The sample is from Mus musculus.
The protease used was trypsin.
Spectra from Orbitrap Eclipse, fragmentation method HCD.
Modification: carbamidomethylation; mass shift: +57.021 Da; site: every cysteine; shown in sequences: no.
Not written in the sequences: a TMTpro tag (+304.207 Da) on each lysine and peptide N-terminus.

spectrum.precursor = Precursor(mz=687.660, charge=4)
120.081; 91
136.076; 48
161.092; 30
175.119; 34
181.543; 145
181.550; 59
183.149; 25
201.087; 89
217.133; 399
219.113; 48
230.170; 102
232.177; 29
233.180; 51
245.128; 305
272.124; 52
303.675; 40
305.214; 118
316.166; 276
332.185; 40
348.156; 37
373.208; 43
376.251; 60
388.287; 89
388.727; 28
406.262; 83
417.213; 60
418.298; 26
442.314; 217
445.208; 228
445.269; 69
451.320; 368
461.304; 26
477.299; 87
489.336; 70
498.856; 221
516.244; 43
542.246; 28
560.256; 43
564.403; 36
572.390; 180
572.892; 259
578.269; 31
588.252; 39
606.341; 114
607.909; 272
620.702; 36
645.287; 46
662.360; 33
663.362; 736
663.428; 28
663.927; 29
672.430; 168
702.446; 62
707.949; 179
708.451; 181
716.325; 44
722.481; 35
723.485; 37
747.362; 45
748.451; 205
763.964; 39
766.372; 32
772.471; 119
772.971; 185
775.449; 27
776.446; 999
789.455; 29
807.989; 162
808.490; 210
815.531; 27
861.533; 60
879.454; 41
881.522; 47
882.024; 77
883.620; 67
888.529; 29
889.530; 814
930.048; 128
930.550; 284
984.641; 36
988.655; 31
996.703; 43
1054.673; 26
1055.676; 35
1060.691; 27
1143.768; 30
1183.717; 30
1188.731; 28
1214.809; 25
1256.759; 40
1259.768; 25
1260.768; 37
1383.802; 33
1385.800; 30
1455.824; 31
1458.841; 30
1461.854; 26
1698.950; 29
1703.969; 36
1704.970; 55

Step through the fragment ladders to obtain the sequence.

Precursor neutral mass is 2746.611 Da (m/z 687.660, charge state 4+).

y ions, from the C-terminus, starting at water plus a proton (19.018):
y1 451.320: +432.302 = K(+304.21)
y2 883.620: +432.300 = K(+304.21)
y3 996.703: +113.083 = L/I
y4 1143.768: +147.065 = F
y5 1214.809: +71.041 = A
From the last y ion to the whole peptide (MH+): 1532.81 = an unassigned stretch

Reading the b ions from the N-terminus, with a proton (1.007) as the start:
b1 406.262: +405.255 = T with the terminal +304.21
b2 477.299: +71.037 = A
b3 606.341: +129.042 = E
b4 663.362: +57.021 = G
b5 776.446: +113.084 = L/I
b6 889.530: +113.084 = L/I

Joining the ladders at b 889.530 and y 1214.809: 644.29 = an unassigned stretch

Reading, N- to C-terminus: TAEGLL{644.29}AFLKK (unresolved stretches are given as masses). Read L as L or I.

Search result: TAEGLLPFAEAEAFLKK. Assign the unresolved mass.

The gap of 644.29 is PFAEAE, calculated 644.281.
The whole peptide comes to 2746.609 Da, against 2746.611 measured.

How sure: near certain
Ion assignments: 120.081 (immonium F), 201.087 (int(AE)), 217.133 (int(PF-CO)), 219.113 (int(FA)), 245.128 (int(PF)), 272.124 (int(AEA)), 305.214 (intact tag), 316.166 (int(PFA)), 348.156 (int(FAE)), 406.262 (b1), 442.314 (y2²⁺), 445.208 (int(PFAE)), 451.320 (y1), 477.299 (b2), 498.856 (y3²⁺), 516.244 (int(PFAEA)), 572.390 (y4²⁺), 606.341 (b3), 607.909 (y5²⁺), 645.287 (int(PFAEAE)), 663.362 (b4), 663.428 (y6-H2O²⁺), 663.927 (y6-H2O²⁺ isotope), 672.430 (y6²⁺), 707.949 (y7²⁺), 708.451 (y7²⁺ isotope), 748.451 (a5), 763.964 (y8-NH3²⁺), 772.471 (y8²⁺), 772.971 (y8²⁺ isotope), 776.446 (b5), 807.989 (y9²⁺), 808.490 (y9²⁺ isotope), 861.533 (a6), 881.522 (y10²⁺), 882.024 (y10²⁺ isotope), 883.620 (y2), 889.530 (b6), 930.048 (y11²⁺), 930.550 (y11²⁺ isotope), 996.703 (y3), 1143.768 (y4), 1214.809 (y5)